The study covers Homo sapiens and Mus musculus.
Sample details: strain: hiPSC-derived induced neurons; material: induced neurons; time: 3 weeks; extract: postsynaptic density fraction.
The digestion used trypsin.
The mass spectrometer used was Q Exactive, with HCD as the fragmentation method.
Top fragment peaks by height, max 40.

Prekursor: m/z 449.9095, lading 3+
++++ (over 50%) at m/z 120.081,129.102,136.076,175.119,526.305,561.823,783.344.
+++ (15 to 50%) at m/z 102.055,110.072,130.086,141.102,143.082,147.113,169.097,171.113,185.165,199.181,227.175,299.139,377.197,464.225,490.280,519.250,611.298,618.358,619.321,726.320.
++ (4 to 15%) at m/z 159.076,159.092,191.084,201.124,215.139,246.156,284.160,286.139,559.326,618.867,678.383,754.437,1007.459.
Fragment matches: immonium E (102.055), y(1) (175.119), a(2) (185.165), y(2) (246.156), y(3) (377.197), y(4) (490.280), y(5) (619.321), y(8) (1007.459)
Peptide call: VLKC[Carbamidomethyl]EVELMAR
Match probability: 0.99
Mods: carbamidomethylation on C4 | Formula: C57H102N16O17S2 | Theoretical neutral mass: 1346.7050 Da | Mass error: +1.2 ppm | Backbone bonds with an ion: 6 of 10 | Neutral mass: 1346.707 Da | Order not fixed by the main ion series: V1-K3, C4-V6